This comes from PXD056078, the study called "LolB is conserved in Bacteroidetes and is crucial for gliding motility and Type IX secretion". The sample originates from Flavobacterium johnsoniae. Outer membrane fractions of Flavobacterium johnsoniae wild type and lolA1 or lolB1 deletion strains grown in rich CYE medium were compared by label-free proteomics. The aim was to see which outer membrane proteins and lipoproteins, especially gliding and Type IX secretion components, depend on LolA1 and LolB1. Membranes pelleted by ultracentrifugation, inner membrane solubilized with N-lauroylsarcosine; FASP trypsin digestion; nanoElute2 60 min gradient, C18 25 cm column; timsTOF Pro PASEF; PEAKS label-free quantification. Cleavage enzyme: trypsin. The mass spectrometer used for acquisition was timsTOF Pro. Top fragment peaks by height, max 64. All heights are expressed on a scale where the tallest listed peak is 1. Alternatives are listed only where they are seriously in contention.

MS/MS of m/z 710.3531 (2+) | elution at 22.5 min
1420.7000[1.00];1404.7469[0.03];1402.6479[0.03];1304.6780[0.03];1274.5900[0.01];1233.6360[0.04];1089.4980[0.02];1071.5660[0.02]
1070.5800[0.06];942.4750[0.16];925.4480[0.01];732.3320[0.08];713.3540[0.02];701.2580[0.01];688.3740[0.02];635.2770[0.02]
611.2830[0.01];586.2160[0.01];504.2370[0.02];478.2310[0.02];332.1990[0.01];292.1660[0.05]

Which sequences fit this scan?
DAYKPLPMGDGQK
Confidence: 99%

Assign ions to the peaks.
332.1990  y(3)
504.2370  y(5)
635.2770  y(6)
732.3320  y(7)
942.4750  y(9)
1070.5800  y(10)
1233.6360  y(11)
1304.6780  y(12)
478.2310  b(4)
688.3740  b(6)
925.4480  y(9)-NH3

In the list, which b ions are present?
b4 and b6.

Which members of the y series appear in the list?
y3, y5, y6, y7, y9, y10, y11 and y12.

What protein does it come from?
Outer membrane protein assembly factor BamA (BKM63_09440, A0A1J7BTF1), residues 509 to 521 (shared; other genes: 1).